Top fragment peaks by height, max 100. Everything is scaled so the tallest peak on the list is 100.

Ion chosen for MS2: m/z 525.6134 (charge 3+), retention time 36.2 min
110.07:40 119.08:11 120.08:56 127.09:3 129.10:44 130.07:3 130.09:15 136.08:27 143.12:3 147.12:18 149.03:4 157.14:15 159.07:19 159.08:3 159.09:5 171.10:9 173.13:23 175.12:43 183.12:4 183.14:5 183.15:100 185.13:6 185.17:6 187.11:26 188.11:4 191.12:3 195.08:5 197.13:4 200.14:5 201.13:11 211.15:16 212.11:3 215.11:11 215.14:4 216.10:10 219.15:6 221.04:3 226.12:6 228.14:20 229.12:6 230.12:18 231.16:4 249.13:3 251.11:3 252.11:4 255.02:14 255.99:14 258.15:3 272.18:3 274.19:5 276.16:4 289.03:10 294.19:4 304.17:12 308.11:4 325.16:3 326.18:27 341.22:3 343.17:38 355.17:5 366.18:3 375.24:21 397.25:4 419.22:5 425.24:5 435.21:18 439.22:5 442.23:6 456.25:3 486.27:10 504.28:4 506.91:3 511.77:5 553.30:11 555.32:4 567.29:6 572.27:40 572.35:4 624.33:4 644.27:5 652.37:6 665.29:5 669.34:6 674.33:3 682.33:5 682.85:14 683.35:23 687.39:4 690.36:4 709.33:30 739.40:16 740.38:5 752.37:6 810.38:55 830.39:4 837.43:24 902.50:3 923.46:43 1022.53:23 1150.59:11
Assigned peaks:
110.07  Imm-H
175.12  y1
183.15  a2
187.11  internal DV-CO
197.13  internal IT-H2O
200.14  internal VQ-CO
201.13  internal ID-CO
211.15  b2
215.11  internal DV
215.14  internal IT
228.14  internal VQ
229.12  internal ID
304.17  y2
326.18  b3
341.22  internal QVI
343.17  internal DVQ
355.17  y5²⁺
435.21  y3
442.23  internal DVQV
456.25  internal IDVQ
511.77  y8²⁺
553.30  b5
567.29  y9-NH3²⁺
572.27  y4
652.37  b6
674.33  y11-NH3²⁺
682.85  y11²⁺
683.35  y11²⁺ M+1
709.33  y5
739.40  y12²⁺
810.38  y6
923.46  y7
1022.53  y8
1150.59  y9
Plausible peptides:
  PIDVQVITHHMQ[Deamidated]R | secure
Elemental formula: C68H111N21O20S
Backbone bonds with an ion: 12 of 12
Protein: Actin-related protein 3 (ACTR3, P61158)
Residues: 362-374
Taxon: Homo sapiens

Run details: In terms of species, the sample is from Homo sapiens. The protein sample was treated with trypsin for digestion. Fragment ions were generated by HCD.